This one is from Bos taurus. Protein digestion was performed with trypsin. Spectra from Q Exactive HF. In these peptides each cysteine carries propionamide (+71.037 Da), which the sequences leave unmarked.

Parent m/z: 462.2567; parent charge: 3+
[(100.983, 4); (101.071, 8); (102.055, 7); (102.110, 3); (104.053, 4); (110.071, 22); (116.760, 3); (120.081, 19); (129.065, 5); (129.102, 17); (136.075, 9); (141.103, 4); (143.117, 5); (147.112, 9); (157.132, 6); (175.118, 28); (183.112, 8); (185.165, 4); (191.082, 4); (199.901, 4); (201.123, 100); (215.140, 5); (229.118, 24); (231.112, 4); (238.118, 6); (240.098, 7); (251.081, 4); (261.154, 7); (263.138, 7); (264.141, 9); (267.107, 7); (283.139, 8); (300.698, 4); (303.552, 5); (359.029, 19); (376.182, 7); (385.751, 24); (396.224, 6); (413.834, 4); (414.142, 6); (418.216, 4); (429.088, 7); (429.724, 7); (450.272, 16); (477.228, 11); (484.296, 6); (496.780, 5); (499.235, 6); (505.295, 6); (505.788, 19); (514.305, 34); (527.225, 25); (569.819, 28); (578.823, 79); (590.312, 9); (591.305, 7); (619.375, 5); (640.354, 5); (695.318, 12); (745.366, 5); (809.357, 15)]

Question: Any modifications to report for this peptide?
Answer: The answer is no.

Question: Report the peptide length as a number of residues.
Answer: The peptide is 12 residues long.

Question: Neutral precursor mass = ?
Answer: M = (m/z − 1.00728) × 3 = 1383.748 Da.

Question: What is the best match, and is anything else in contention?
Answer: DLEQEGLVAVRR
Confidence: 99%

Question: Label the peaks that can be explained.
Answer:
101.071,imm. Q
102.055,imm. E
175.118,y1
201.123,a2
229.118,b2
300.698,y5++
385.751,y7++
450.272,y8++
484.296,y4-NH3
505.295,y9-H2O++
505.788,y9-NH3++
514.305,y9++
569.819,y10-H2O++
578.823,y10++

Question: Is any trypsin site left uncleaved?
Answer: The chain stayed uncut after R11, which makes 1.